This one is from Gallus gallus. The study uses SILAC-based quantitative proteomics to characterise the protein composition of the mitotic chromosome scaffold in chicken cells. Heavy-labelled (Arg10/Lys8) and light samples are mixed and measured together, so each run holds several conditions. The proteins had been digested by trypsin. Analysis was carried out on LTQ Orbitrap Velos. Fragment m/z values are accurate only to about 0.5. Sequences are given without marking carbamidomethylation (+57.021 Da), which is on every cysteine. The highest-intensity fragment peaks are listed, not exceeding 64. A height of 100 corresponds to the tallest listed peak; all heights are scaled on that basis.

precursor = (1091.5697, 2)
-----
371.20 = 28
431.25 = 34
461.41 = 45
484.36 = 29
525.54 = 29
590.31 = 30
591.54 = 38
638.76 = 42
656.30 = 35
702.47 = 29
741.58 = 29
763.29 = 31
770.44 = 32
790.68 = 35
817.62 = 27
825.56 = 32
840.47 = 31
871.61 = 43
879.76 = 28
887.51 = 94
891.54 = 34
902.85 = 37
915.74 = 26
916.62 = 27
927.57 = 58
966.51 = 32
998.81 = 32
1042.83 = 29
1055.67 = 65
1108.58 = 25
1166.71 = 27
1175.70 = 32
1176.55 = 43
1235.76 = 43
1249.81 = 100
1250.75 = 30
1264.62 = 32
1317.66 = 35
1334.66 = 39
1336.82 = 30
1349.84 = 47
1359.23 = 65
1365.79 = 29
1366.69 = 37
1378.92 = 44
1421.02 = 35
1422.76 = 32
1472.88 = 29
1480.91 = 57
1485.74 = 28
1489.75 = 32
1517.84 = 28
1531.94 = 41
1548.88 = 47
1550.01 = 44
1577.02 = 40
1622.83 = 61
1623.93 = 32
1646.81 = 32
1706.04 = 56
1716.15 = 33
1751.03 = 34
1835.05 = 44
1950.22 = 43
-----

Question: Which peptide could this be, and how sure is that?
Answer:
1. NLGFAMGIEFREGSLVINSK	99%

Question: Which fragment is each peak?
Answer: [(461.41, "y4"), (817.62, "y8"), (840.47, "y15(2+)"), (916.62, "b9-NH3"), (1249.81, "y11"), (1250.75, "y11 13C"), (1365.79, "b12"), (1378.92, "y12"), (1422.76, "b13"), (1548.88, "y14"), (1550.01, "y14 13C"), (1622.83, "b15"), (1623.93, "b15 13C"), (1751.03, "y16"), (1835.05, "b17")]

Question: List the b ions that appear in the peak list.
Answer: b12, b13, b15 and b17.

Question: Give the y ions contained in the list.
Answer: y4, y8, y11, y12, y14, y15 and y16.

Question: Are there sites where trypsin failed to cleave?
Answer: 1, C-terminal to R11.

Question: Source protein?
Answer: FACT complex subunit (A0A8V0X2U7), residues 18 to 37.